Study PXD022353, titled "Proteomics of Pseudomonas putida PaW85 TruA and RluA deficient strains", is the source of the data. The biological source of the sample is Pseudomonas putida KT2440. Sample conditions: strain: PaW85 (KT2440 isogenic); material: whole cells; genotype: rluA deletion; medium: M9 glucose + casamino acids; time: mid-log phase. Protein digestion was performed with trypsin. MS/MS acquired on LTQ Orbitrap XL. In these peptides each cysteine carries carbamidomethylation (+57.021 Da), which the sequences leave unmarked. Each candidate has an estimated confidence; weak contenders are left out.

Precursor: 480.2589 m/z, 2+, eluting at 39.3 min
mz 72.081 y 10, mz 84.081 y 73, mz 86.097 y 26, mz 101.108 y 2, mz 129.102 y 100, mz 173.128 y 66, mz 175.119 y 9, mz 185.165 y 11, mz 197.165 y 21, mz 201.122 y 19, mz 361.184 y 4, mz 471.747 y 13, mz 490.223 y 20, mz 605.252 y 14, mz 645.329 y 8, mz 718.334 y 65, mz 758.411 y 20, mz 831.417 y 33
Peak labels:
84.081 imm. K-NH3
86.097 imm. L/I
101.108 a1
175.119 y1
361.184 y3
471.747 precursor-NH3²⁺
490.223 y4
605.252 y5
718.334 y6
831.417 y7
Assignment: KILDEGER
Estimated probability: 99%
Chemical formula: C40H70N12O15
Calculated monoisotopic mass: 958.5084 Da
Explained intensity: 51%
Bonds covered: 6 of 7
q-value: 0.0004
Protein's organism: Pseudomonas putida
Precursor neutral mass: 958.503 Da
Stretches of unproven order: G6-E7